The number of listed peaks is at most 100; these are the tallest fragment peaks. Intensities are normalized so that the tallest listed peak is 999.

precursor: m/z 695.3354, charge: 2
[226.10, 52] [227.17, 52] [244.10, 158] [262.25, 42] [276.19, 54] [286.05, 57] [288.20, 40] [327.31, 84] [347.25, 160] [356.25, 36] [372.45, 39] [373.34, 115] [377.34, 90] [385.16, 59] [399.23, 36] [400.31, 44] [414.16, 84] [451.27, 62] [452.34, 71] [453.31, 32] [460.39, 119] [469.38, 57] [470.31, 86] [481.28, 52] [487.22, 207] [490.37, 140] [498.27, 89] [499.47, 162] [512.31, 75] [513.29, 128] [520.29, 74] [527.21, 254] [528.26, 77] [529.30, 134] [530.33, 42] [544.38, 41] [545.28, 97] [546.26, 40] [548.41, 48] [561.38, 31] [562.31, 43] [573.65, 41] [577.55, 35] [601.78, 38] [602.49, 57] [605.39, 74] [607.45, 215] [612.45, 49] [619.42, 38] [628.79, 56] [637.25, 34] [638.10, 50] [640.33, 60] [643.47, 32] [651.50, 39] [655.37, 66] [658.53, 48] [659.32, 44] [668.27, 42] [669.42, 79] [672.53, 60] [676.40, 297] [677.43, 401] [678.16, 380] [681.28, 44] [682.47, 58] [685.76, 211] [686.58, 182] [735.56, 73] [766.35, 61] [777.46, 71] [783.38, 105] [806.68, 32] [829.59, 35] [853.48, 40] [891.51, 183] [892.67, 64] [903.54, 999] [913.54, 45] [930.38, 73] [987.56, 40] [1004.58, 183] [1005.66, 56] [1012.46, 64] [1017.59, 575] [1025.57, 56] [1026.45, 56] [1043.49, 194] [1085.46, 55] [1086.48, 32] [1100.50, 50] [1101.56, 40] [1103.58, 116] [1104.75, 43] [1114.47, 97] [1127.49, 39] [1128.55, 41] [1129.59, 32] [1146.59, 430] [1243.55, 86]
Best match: DQENPAQFLAEK
ID confidence: firm, 99%
Elemental formula: C60H92N16O22
Calculated monoisotopic mass: 1388.6572 Da
Mass error: -0.7 ppm
Bonds covered: 9 of 11
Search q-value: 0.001
Precursor neutral mass: 1388.656 Da
Identified fragments:
276.19: y2
347.25: y3
460.39: y4
607.45: y5
903.54: y8
1017.59: y9
1146.59: y10
244.10: b2
373.34: b3
487.22: b4
655.37: b6
783.38: b7
930.38: b8
1043.49: b9
1114.47: b10
1243.55: b11
1128.55: y10-H2O
226.10: b2-H2O
356.25: b3-NH3
470.31: b4-NH3
637.25: b6-H2O
766.35: b7-NH3
1025.57: b9-H2O
1026.45: b9-NH3

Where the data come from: In terms of species, the sample is from Bacteroides thetaiotaomicron. Sample conditions: strain: 3731. Enzyme: trypsin. MS/MS acquired on LTQ Orbitrap Classic. Fragment m/z values are accurate only to about 0.5.